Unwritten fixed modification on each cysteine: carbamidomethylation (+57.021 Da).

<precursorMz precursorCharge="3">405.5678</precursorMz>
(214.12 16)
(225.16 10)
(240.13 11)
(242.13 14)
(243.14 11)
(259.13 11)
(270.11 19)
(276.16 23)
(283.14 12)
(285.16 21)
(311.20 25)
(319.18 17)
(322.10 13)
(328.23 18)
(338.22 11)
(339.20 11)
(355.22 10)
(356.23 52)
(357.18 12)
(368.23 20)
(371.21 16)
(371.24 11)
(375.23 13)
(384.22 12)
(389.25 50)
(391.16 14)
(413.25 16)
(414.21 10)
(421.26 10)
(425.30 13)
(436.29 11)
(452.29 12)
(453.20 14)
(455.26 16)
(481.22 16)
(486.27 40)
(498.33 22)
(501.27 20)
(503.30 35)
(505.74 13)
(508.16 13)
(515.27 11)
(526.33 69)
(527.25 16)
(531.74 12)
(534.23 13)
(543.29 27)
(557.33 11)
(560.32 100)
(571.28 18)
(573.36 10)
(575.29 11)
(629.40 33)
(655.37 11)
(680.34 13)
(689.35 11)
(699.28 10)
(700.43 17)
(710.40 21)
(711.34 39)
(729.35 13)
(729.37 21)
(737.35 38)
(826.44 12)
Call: KNILGEGNITR
Conf.: almost certain
Share of listed intensity explained: 45%
Backbone bonds with an ion: 6 of 10
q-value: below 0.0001
Protein: site-specific DNA-methyltransferase (adenine-specific) (hsdM, Q578W4)
Residues: 419-429
Species: Brucella abortus
Observed mass: 1213.682 Da
Residues the ladder does not order: K1-I3, L4-G5, T10-R11
Peak assignments: 276.16 (y2) | 389.25 (y3) | 503.30 (y4) | 560.32 (y5) | 689.35 (y6) | 356.23 (b3) | 526.33 (b5) | 655.37 (b6) | 826.44 (b8) | 259.13 (y2-NH3) | 371.24 (y3-H2O) | 486.27 (y4-NH3) | 543.29 (y5-NH3) | 729.35 (y7-NH3) | 338.22 (b3-H2O) | 339.20 (b3-NH3) | 452.29 (b4-NH3) | 328.23 (a3) | 498.33 (a5) | 285.16 (internal GNI)

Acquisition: The sample analysed here came from Brucella abortus. Conditions of this sample: material: cell lysate; extract: Strep-tag affinity pull-down of MpcA (MagStrep XT beads). The peptides result from digestion with trypsin. These spectra were measured on timsTOF Pro.